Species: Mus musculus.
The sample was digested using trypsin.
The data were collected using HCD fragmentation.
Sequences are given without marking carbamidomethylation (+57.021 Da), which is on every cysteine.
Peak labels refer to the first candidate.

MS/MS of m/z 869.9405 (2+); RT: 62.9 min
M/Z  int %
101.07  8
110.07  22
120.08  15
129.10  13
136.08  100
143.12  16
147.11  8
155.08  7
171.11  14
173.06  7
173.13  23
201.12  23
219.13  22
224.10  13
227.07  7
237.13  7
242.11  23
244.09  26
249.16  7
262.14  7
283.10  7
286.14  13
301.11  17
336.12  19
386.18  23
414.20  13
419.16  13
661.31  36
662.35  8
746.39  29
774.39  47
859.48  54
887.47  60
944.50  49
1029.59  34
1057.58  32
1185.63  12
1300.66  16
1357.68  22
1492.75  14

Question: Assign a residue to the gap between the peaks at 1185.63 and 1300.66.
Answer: The spacing comes out at 115.03. That corresponds to aspartate (D), residue mass 115.03.

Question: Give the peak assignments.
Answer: 219.13 = y2 +LS, 386.18 = b3 +RND, 661.31 = b5 +FQ, 774.39 = b6 +L, 887.47 = b7 +I, 944.50 = b8 +G, 1057.58 = b9 +I, 1185.63 = b10 +Q, 1300.66 = b11 +D, 1357.68 = b12 +G, 201.12 = y2-H2O, 746.39 = a6, 859.48 = a7, 1029.59 = a9, 143.12 = int IG-CO, 171.11 = int IG, 173.06 = int DG, 244.09 = int QD, 301.11 = int QDG, 336.12 = int DGY, 414.20 = int GIQD, 101.07 = Imm-Q, 120.08 = Imm-F, 136.08 = Imm-Y

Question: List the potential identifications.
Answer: RNDFQLIGIQDGYLS
ID confidence: 99%

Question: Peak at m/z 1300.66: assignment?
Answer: Ion: b11. m/z: 1300.66. Corresponds to the first 11 residues (RNDFQLIGIQD), charge 1+.

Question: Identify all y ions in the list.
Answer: y2.

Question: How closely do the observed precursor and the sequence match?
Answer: Theory gives m/z 869.9416; the error is then -1.2 ppm.